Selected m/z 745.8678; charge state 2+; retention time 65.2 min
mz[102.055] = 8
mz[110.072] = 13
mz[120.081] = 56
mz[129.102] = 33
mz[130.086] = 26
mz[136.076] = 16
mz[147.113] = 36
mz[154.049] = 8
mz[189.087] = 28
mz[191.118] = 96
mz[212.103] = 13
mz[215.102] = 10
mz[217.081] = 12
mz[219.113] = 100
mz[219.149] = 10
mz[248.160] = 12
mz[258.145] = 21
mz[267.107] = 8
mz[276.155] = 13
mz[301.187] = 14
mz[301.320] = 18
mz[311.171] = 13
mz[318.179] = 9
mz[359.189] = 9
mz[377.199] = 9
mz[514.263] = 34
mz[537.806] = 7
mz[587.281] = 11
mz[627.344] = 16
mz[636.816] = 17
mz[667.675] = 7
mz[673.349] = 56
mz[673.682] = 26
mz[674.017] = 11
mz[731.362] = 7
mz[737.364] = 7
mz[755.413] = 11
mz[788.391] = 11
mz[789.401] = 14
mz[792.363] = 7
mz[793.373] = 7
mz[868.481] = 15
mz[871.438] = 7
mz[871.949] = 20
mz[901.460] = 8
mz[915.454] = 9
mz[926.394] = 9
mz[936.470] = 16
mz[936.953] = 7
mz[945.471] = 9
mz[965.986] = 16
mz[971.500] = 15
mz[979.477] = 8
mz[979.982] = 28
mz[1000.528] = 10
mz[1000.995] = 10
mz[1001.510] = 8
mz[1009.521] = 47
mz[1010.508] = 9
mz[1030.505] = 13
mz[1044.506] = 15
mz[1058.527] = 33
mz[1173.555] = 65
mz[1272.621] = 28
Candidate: AFVDSCLQLHETK
Reliability: very high, 99%
Theoretical neutral mass: 1489.7235 Da
Precursor mass error: -1.7 ppm
Precursor neutral mass: 1489.721 Da
Order not shown by the fragments: A1-F2, L7-Q8
Annotated peaks: 147.113 -> y(1), 248.160 -> y(2), 377.199 -> y(3), 514.263 -> y(4), 627.344 -> y(5), 868.481 -> y(7), 971.500 -> y(8), 1058.527 -> y(9), 1173.555 -> y(10), 587.281 -> y(10)^2, 1272.621 -> y(11), 636.816 -> y(11)^2, 219.113 -> b(2), 318.179 -> b(3), 129.102 -> y(1)-H2O, 130.086 -> y(1)-NH3, 359.189 -> y(3)-H2O, 191.118 -> a(2), 215.102 -> int(VD), 267.107 -> int(HE), 102.055 -> E immonium, 110.072 -> H immonium, 120.081 -> F immonium

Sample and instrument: The sample under study is from Mus musculus. The protease here was trypsin. Tandem mass spectra were obtained on Q Exactive HF by means of HCD fragmentation.